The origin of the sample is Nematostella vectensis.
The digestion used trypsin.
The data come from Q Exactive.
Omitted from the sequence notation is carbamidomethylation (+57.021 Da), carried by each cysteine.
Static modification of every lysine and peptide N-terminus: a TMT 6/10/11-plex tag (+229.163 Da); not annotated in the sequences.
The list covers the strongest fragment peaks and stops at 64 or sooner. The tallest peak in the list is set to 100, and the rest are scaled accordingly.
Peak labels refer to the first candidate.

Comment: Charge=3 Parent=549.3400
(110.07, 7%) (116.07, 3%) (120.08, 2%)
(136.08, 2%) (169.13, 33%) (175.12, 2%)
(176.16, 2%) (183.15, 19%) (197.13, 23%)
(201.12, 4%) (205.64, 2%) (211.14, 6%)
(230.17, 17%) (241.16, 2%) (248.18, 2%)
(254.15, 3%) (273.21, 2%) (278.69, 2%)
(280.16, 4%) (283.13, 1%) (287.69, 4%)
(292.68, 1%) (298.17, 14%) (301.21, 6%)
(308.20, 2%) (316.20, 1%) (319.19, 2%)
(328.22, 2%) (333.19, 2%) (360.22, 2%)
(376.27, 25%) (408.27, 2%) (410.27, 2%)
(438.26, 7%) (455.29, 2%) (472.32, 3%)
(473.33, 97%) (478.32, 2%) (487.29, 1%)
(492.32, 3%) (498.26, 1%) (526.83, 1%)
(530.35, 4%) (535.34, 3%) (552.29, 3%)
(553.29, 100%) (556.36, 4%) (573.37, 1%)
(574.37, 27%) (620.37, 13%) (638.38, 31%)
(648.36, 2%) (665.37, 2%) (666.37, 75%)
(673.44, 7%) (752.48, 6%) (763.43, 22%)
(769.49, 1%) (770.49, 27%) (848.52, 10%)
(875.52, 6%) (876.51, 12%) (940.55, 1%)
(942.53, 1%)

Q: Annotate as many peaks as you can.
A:
y1 +K 376.27
y2 +P 473.33
y3 +T 574.37
y3++ 287.69
y4 +V 673.44
y5 +P 770.49
b1 +A 301.21
b2 +H 438.26
b3 +D 553.29
b4 +I 666.37
b5 +P 763.43
b6 +L 876.51
b7++ +P 487.29
y3-H2O 556.36
y3-H2O++ 278.69
y4-H2O++ 328.22
y5-H2O 752.48
b4-H2O 648.36
a1 273.21
a2 410.27
a4 638.38
a6 848.52
int(PV-CO) 169.13
int(IP-CO) 183.15
int(PV) 197.13
int(VT) 201.12
int(IP) 211.14
int(PVT-H2O) 280.16
int(PVT) 298.17
int(PLP) 308.20
immonium H 110.07
whole tag 230.17

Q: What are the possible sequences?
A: AHDIPLPVTPK (confident)

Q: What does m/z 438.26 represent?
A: m/z 438.26: b2, the first 2 residues (AH), charge 1+.